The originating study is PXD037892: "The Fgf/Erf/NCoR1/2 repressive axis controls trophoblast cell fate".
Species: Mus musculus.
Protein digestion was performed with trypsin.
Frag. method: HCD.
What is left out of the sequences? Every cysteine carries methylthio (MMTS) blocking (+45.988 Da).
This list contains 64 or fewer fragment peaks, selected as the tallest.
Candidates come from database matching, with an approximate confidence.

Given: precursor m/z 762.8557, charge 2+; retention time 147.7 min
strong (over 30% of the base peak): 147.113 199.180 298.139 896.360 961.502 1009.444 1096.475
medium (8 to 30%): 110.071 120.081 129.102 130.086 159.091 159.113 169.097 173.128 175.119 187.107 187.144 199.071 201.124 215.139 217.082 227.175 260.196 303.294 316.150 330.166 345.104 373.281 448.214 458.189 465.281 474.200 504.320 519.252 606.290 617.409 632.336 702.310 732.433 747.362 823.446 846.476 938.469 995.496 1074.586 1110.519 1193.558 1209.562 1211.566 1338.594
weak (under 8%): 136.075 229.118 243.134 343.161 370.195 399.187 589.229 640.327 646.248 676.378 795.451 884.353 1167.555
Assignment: VSELSLCDLAGSER, secure
Mass error: +0.6 ppm; Bond coverage: 10 of 13; Organism: Mus musculus; Precursor neutral mass: 1523.697 Da; Residues the ladder does not order: V1-S2, G11-E13
Annotation: 159.113 a2; 169.097 b2-H2O; 175.119 y1; 187.107 b2; 298.139 b3-H2O; 316.150 b3; 330.166 internal SEL; 448.214 y4; 519.252 y5; 632.336 y6; 747.362 y7; 896.360 y8; 1009.444 y9; 1096.475 y10; 1209.562 y11; 1338.594 y12